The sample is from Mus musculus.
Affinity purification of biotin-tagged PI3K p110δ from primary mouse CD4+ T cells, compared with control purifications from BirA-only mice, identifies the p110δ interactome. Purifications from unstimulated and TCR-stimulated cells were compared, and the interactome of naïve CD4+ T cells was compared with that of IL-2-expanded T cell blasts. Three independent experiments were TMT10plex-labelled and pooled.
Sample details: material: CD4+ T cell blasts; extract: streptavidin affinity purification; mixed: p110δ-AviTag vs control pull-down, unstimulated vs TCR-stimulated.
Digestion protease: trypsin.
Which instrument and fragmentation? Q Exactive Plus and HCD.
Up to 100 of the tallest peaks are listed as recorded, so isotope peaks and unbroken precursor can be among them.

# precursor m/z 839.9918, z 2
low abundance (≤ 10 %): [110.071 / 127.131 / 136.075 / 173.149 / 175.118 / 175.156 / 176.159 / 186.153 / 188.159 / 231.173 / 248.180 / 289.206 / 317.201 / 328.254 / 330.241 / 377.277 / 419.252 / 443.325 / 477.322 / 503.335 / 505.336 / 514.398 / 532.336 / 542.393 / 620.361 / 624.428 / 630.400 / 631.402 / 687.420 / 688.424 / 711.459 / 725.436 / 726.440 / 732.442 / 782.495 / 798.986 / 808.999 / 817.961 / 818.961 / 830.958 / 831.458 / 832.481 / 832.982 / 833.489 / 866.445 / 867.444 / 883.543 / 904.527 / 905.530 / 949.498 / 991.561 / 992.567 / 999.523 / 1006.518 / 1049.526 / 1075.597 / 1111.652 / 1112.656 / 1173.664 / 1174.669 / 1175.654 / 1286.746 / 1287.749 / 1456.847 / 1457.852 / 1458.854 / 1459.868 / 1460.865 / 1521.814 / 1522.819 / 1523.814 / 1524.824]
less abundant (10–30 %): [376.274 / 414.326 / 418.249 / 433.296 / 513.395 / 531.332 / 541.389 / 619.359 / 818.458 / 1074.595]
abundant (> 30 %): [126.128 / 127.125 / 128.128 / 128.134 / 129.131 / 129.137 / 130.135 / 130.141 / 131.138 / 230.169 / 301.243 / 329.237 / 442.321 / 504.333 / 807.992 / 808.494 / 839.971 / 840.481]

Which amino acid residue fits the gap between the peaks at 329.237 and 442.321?
The difference is 113.084, which corresponds to leucine or isoleucine (L/I), residue mass 113.084.

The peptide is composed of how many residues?
Length: 12 residues.

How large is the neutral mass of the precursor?
Using (m/z − 1.00728) × 2, the mass is 1677.969 Da.

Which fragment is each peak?
376.274 y1 +K[TMT6plex], 433.296 y2 +G, 504.333 y3 +A, 619.359 y4 +D, 732.442 y5 +L, 833.489 y6 +T, 904.527 y7 +A, 991.561 y8 +S, 329.237 b1 +[TMT6plex]-V, 442.321 b2 +I, 541.389 b3 +V, 688.424 b4 +M[Oxidation], 1175.654 b9, 1074.595 y9-CH4SO, 1173.664 y10-CH4SO, 1286.746 y11-CH4SO, 624.428 b4-CH4SO, 711.459 b5-CH4SO, 782.495 b6-CH4SO, 883.543 b7-CH4SO, 1111.652 b9-CH4SO, 301.243 a1, 414.326 a2, 513.395 a3, 807.992 p-CH4SO 2+, 230.169 whole tag, 126.128 reporter ion, 127.125 reporter ion, 127.131 reporter ion, 128.128 reporter ion, 128.134 reporter ion, 129.131 reporter ion, 129.137 reporter ion, 130.135 reporter ion, 130.141 reporter ion, 131.138 reporter ion, 231.173 whole tag 13C, 330.241 b1 13C, 377.277 y1 13C, 443.325 b2 13C, 505.336 y3 13C, 514.398 a3 13C, 542.393 b3 13C, 620.361 y4 13C, 808.494 p-CH4SO 2+ 13C, 808.999 p-CH4SO 2+ 13C2, 905.530 y7 13C, 992.567 y8 13C, 1075.597 y9-CH4SO 13C, 1112.656 b9-CH4SO 13C, 1174.669 y10-CH4SO 13C, 1287.749 y11-CH4SO 13C

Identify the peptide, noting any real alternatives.
* [TMT6plex]-VIVM[Oxidation]SATLDAGK[TMT6plex] (prob. 0.99)

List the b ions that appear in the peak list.
b1, b2, b3, b4 and b9.

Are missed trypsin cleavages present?
Count: 0.

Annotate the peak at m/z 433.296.
The peak at m/z 433.296 is the ion y2, which here means the last 2 residues (GK), charge 1+.

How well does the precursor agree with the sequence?
Calculated m/z: 839.9943; error: -3.0 ppm.